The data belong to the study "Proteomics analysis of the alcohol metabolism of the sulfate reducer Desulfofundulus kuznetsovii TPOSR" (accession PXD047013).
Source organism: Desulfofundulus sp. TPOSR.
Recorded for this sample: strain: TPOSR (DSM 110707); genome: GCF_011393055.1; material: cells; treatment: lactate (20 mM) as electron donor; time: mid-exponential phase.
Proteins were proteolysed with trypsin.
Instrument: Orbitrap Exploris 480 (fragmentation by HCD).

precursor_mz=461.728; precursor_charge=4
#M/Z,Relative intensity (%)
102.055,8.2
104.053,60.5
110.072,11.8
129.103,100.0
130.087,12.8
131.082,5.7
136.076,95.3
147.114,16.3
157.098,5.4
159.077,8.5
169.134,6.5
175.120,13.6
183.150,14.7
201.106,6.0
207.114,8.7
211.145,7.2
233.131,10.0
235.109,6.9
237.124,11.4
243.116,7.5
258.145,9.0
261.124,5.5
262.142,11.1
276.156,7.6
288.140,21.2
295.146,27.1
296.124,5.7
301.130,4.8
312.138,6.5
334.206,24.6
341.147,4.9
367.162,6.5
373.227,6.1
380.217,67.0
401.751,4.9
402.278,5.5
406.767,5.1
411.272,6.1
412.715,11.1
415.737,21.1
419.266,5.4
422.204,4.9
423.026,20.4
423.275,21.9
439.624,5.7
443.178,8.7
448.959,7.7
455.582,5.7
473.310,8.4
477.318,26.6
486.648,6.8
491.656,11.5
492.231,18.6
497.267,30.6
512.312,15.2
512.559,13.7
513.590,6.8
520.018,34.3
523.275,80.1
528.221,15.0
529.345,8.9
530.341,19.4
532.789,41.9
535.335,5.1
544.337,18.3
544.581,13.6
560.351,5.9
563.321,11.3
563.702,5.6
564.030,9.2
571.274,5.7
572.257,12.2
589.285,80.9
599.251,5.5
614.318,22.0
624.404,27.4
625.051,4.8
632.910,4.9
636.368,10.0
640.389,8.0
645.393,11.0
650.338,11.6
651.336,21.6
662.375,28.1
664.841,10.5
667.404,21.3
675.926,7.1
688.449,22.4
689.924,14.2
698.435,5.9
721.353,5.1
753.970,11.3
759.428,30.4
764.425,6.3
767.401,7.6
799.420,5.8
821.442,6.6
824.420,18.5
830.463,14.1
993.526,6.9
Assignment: EGTPMTYAYYHQVKR
Probability correct: 99%
Modified residues: none | Theoretical neutral mass: 1842.8723 Da | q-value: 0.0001 | Stretches of unproven order: E1-M5, V13-K14
Ion assignments: y1 = 175.120; y3 = 402.278; y4 = 530.341; y5 = 667.404; y5++ = 334.206; y6 = 830.463; y6++ = 415.737; y7 = 993.526; y7++ = 497.267; y8++ = 532.789; y9++ = 614.318; y10++ = 664.841; y11-H2O++ = 721.353; b4-H2O = 367.162; b6-H2O = 599.251; a1 = 102.055; a2 = 159.077; immonium M = 104.053; immonium H = 110.072; immonium Y = 136.076
Further peaks fit a co-eluting peptide: MKIRPLGERVVVKPLPSEEK (5+, m/z 461.88): y1 = 147.114; y2 = 276.156; b3 = 373.227; y4 = 492.231; y5 = 589.285; y7 = 799.420